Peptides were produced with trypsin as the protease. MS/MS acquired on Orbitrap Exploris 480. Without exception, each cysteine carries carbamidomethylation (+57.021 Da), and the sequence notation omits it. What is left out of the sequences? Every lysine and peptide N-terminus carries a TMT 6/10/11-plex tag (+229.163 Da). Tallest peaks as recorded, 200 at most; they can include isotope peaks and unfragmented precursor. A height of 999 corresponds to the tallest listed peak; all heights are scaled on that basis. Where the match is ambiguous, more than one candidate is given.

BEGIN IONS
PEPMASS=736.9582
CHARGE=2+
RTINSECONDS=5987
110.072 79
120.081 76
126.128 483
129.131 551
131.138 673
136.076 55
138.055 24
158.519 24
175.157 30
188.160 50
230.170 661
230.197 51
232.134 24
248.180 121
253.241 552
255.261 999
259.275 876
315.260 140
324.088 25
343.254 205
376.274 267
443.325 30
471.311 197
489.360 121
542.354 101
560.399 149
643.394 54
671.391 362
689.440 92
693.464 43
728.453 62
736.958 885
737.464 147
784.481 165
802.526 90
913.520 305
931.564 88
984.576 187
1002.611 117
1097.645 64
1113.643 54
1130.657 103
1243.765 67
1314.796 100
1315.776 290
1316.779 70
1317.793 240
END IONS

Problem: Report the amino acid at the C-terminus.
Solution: The residue is lysine (K).

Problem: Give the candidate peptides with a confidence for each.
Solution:
#1 LQAEIEALK | 99%

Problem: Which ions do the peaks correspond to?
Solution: 376.27 [y(1)], 489.36 [y(2)], 560.40 [y(3)], 689.44 [y(4)], 802.53 [y(5)], 931.56 [y(6)], 1002.61 [y(7)], 1130.66 [y(8)], 343.25 [b(1)], 471.31 [b(2)], 542.35 [b(3)], 671.39 [b(4)], 784.48 [b(5)], 913.52 [b(6)], 1097.65 [b(8)], 984.58 [y(7)-H2O], 1113.64 [y(8)-NH3], 315.26 [a(1)], 443.33 [a(2)], 643.39 [a(4)], 728.45 [parent-NH3^2+], 736.96 [parent^2+], 230.17 [whole tag], 126.13 [tag reporter], 129.13 [tag reporter], 131.14 [tag reporter], 737.46 [parent^2+ 13C]

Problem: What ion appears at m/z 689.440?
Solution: The ion at m/z 689.440 is y(4), corresponding to the last 4 residues (EALK), charge 1+.

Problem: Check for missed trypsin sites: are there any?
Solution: Missed sites: 0.

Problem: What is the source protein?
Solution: Keratin, type II cytoskeletal 8 (Krt8, P11679), residues 323 to 331.